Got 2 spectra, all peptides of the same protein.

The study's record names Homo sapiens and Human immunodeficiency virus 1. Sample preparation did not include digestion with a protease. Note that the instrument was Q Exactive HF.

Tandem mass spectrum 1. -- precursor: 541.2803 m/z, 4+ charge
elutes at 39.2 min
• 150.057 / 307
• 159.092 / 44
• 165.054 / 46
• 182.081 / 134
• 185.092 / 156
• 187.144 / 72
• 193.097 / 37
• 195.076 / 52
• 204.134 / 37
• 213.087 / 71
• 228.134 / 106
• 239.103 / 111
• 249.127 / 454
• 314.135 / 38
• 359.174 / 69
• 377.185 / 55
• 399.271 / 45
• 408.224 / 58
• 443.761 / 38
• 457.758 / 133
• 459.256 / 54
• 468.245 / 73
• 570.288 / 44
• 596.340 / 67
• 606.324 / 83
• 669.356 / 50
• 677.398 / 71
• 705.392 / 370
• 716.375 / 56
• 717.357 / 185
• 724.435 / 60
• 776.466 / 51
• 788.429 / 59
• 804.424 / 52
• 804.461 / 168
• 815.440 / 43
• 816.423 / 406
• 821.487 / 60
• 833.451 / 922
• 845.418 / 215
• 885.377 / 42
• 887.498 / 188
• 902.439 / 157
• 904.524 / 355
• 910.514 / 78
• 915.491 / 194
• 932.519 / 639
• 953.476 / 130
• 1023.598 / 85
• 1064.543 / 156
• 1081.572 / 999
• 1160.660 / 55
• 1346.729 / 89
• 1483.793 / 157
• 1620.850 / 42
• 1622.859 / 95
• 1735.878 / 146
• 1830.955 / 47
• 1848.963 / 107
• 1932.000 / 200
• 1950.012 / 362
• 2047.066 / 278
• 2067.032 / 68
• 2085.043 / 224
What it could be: {"DPTLDHHWHLWKKTYGK": 0.99}
Explained peaks: Imm-W 159.092; a2 185.092; b2-H2O 195.076; y2 204.134; b2 213.087; b3 314.135; y4 468.245; y5 596.340; y6 724.435; y7 910.514; y8 1023.598; y9 1160.660; y10 1346.729; y11 1483.793; y12 1620.850; y13 1735.878; y14-H2O 1830.955; y14 1848.963; y15-H2O 1932.000; y15 1950.012; y16 2047.066
Looks chimeric with: KSKDFVQVM/2 at m/z 541.29, with y1 150.057; y2 249.127; y3 377.185; b4 459.256; b5 606.324; b6 705.392; b7 833.451; b8 932.519; y8 953.476

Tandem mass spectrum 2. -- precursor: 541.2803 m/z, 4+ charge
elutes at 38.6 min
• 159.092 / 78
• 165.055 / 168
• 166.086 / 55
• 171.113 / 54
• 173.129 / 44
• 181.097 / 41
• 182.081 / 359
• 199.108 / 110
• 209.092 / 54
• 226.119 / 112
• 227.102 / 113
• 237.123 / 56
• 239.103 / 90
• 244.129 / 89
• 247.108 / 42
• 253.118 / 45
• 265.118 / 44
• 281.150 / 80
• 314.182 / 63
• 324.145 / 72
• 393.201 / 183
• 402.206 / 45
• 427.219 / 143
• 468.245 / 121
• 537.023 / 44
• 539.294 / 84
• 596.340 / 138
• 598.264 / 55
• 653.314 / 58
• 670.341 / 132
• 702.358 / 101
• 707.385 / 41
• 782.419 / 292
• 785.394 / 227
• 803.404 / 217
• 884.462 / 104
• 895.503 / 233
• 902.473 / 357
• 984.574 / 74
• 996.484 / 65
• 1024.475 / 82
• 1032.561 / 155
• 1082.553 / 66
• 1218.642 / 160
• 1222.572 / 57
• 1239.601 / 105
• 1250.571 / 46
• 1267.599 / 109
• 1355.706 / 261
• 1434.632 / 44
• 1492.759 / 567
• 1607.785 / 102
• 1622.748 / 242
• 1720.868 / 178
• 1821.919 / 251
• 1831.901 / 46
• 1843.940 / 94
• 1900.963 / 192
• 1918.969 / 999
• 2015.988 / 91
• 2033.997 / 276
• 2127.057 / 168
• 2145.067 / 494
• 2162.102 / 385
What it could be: {"KDPTLDHHWHLWKKTYG": 0.99}
Explained peaks: Imm-W 159.092; int. PT-CO 171.113; int. PT-H2O 181.097; int. PT 199.108; b2-H2O 226.119; b2-NH3 227.102; int. TY-CO 237.123; y2 239.103; b2 244.129; int. TY-H2O 247.108; int. TY 265.118; int. HW 324.145; int. DPTL 427.219; y4 468.245; precursor-NH3 4+ 537.023; y5 596.340; int. HHWH 598.264; b6-NH3 653.314; b6 670.341; y6 782.419; y7 895.503; y8 1032.561; y9 1218.642; a10 1239.601; b10-NH3 1250.571; b10 1267.599; y10 1355.706; y11 1492.759; y12 1607.785; y13 1720.868; y14 1821.919; y15-H2O 1900.963; y15 1918.969; y16-H2O 2015.988; y16 2033.997; precursor 2162.102
Looks chimeric with: KANPQYTVY/2 at m/z 542.28, with y1 182.081; y2 281.150; b3 314.182; b5 539.294; b6 702.358; b7 803.404; b8 902.473

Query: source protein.
Cathepsin S (CTSS, P25774, Homo sapiens).

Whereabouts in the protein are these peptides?
KDPTLDHHWHLWKKTYG (20-36), DPTLDHHWHLWKKTYGK (21-37).

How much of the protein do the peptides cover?
The covered part amounts to 18 of 331 residues (5%).